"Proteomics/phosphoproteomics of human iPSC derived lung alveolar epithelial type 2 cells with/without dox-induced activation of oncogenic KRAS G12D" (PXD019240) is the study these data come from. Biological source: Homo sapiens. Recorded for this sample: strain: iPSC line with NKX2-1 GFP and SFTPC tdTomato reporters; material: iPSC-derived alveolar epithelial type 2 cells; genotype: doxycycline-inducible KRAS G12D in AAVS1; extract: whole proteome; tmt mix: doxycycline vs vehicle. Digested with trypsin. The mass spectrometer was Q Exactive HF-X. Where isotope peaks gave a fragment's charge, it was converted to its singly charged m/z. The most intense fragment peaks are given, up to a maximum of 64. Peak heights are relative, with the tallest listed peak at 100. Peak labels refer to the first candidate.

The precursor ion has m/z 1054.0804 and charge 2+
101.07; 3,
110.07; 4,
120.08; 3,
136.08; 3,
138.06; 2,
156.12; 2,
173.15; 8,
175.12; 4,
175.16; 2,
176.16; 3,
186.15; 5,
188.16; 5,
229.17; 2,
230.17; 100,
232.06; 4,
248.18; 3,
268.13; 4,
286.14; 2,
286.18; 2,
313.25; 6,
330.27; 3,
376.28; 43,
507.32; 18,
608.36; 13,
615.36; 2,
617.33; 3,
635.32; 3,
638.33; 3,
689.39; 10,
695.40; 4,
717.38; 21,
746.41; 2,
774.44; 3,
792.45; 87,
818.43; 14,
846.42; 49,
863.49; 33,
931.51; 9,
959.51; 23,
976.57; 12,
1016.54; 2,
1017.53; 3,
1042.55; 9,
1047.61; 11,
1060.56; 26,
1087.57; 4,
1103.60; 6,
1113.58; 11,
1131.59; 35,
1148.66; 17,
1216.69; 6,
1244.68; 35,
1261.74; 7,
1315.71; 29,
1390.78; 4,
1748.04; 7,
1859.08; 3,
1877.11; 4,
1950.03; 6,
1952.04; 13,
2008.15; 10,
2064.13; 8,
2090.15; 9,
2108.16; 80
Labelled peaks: y1 +K(tmt) (376.28); y2 +M (507.32); y3 +T (608.36); y4 +S (695.40); y5 +P (792.45); y6 +A (863.49); y7 +L (976.57); y8 +A (1047.61); y9 +T (1148.66); y10 +I (1261.74); y11 +E (1390.78); b3 +(tmt)-MQK(succ) (717.38); b4 +E (846.42); b5 +I (959.51); b6 +T (1060.56); b7 +A (1131.59); b8 +L (1244.68); b9 +A (1315.71); y5-H2O (774.44); b6-H2O (1042.55); b7-H2O (1113.58); a3 (689.39); a4 (818.43); a5 (931.51); a7 (1103.60); a8 (1216.69); PST-H2O internal (268.13); PST internal (286.14); ITA internal (286.18); immonium Q (101.07); cleaved tag (230.17)
Call: (tmt)-MQK(succ)EITALAPSTMK(tmt)
Posterior probability: 90%
Alternative assignments: none found
Modified residues: a TMT 6/10/11-plex tag on the N-terminus, succinylation on K3 and a TMT 6/10/11-plex tag on K14; Formula: C86[13C]8H161N19[15N]2O28S2; Share of listed intensity explained: 75%; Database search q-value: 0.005; Measured neutral mass: 2106.146 Da; Residues the ladder does not order: M1-K3